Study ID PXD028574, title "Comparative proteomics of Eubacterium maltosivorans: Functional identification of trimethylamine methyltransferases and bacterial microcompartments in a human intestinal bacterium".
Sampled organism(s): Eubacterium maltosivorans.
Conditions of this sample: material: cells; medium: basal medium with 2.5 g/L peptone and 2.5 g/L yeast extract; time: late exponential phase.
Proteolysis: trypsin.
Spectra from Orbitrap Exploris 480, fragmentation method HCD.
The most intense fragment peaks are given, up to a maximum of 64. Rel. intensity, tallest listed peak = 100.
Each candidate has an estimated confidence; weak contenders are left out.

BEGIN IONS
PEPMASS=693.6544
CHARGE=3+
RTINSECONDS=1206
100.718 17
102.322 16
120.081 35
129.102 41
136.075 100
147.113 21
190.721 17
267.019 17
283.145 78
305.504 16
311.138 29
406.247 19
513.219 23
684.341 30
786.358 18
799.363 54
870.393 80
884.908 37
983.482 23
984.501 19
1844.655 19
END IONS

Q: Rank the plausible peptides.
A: YFDNKNDQALADYDKMK
Probability correct: 0.99

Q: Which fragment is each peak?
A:
  147.113 y1
  406.247 y3
  684.341 y5
  799.363 y6
  870.393 y7
  983.482 y8
  884.908 y15++
  311.138 b2
  513.219 b8++
  129.102 y1-H2O
  283.145 a2
  120.081 immonium F
  136.075 immonium Y

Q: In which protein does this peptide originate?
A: Leucine--tRNA ligase (leuS, A0A4P9C6Z3), residues 508 to 524.

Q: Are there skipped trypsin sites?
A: 2, on the C-terminal side of K5 and K15.

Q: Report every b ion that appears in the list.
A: b2 and b8.

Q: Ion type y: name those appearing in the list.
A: y1, y3, y5, y6, y7, y8 and y15.